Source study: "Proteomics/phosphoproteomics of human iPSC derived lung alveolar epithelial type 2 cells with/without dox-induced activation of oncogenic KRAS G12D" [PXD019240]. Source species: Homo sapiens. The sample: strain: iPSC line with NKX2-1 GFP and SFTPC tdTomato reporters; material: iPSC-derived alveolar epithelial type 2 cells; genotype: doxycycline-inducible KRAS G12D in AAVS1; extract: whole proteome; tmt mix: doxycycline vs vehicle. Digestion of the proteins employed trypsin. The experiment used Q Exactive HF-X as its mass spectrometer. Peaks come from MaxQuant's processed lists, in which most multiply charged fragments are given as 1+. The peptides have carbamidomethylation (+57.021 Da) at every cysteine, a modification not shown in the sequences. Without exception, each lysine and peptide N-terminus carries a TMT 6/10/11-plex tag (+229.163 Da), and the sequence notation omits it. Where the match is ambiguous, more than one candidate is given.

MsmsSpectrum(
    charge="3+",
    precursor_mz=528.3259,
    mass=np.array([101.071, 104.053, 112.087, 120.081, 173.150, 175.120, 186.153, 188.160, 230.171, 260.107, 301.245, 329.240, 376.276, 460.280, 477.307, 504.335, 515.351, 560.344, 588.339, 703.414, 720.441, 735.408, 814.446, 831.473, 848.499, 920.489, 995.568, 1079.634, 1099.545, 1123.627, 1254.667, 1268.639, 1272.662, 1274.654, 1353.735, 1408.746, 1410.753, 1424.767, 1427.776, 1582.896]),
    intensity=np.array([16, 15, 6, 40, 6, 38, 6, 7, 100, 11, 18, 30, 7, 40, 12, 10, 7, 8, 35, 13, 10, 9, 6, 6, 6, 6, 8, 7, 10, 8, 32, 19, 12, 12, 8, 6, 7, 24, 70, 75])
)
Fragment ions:
mz,ion
104.053,imm. M
120.081,imm. F
230.171,cleaved tag
376.276,y1+
504.335,y3+
848.499,b3-NH3+
1079.634,b5+
Proposed peptide: FMKVDGAK, 45% or VAVRVRPMNRR, 20%
Another sequence also explains some of the peaks.
Precursor neutral mass: 1581.956 Da